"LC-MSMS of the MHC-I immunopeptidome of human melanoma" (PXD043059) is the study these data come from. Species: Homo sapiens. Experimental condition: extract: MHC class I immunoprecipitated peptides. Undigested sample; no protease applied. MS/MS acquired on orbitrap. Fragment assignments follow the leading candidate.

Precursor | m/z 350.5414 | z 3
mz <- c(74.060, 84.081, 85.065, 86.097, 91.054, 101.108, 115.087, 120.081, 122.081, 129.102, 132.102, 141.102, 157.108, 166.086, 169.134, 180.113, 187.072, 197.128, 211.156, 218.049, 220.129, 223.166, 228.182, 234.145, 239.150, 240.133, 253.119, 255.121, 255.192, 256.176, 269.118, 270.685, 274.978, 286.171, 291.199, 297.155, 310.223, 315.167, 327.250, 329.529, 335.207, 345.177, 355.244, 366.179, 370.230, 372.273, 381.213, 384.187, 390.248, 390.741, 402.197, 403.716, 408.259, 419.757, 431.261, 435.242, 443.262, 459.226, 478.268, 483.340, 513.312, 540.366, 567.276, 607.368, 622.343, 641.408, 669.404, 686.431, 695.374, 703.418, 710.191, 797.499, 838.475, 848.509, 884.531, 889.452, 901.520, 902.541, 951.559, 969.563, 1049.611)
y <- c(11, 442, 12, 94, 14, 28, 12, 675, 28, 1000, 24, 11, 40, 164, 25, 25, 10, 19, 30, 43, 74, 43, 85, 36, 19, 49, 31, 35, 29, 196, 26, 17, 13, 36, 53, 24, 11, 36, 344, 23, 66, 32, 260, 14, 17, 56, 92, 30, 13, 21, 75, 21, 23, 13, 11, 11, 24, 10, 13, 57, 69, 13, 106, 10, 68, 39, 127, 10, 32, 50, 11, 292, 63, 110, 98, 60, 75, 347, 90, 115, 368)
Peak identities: 166.086 -> y1 | 253.119 -> y2 | 381.213 -> y3 | 567.276 -> y5 | 695.374 -> y6 | 256.176 -> b2 | 355.244 -> b3 | 483.340 -> b4 | 540.366 -> b5 | 270.685 -> b5++ | 669.404 -> b6 | 335.207 -> b6++ | 797.499 -> b7 | 884.531 -> b8 | 239.150 -> b2-NH3 | 120.081 -> b2-NH3++ | 390.248 -> b7-H2O++ | 390.741 -> b7-NH3++ | 228.182 -> a2 | 327.250 -> a3 | 641.408 -> a6 | 1049.611 -> prec | 297.155 -> int. KGE-H2O | 315.167 -> int. KGE | 345.177 -> int. EKS | 402.197 -> int. GEKS | 443.262 -> int. KGEK | 84.081 -> imm K-NH3 | 101.108 -> imm K
What it could be:
- RVVKGEKSF (confident, 99%)
Modifications: none | Molecular formula: C47H80N14O13 | Backbone bonds with an ion: 7 of 8 | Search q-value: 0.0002 | Organism: Homo sapiens | Precursor neutral mass: 1048.602 Da | Order not shown by the fragments: R1-V2